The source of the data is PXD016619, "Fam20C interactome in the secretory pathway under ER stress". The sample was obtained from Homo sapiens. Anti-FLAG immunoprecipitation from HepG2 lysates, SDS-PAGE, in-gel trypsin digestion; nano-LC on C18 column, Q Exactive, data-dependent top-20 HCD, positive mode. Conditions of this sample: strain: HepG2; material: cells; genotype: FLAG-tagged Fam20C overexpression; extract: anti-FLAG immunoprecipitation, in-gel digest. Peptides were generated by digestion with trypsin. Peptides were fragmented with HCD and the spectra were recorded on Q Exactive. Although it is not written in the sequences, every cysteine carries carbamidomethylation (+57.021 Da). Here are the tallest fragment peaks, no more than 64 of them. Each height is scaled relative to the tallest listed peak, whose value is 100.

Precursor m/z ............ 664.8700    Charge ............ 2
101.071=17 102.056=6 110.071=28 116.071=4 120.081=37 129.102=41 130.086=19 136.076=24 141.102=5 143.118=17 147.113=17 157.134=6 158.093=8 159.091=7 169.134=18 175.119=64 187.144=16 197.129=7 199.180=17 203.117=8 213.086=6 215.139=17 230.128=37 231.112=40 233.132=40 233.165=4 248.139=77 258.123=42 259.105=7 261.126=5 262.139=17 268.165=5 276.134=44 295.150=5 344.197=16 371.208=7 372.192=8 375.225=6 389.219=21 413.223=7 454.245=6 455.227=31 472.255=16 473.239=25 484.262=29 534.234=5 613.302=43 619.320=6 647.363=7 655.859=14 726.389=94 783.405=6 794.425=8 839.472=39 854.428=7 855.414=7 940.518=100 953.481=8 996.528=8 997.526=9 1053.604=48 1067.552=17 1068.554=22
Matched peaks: 101.07 [a1], 102.06 [immonium E], 110.07 [immonium H], 120.08 [immonium F], 158.09 [y1-NH3], 175.12 [y1], 187.14 [internal IT-CO], 197.13 [internal IT-H2O], 215.14 [internal IT], 248.14 [a2], 258.12 [b2-H2O], 259.11 [b2-NH3], 276.13 [b2], 295.15 [y2-NH3], 371.21 [b3-H2O], 372.19 [b3-NH3], 389.22 [b3], 413.22 [y3], 472.26 [b4-H2O], 473.24 [b4-NH3], 484.26 [y4], 613.30 [y5], 655.86 [precursor-H2O²⁺], 726.39 [y6], 839.47 [y7], 940.52 [y8], 1053.60 [y9]
Proposed sequence: QFITILEATHR [near certain, 99%]
Elemental formula: C60H97N17O17 | Bond coverage: 8 of 10 | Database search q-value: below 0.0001 | Precursor neutral mass: 1327.725 Da | Stretches of unproven order: Q1-F2, T9-H10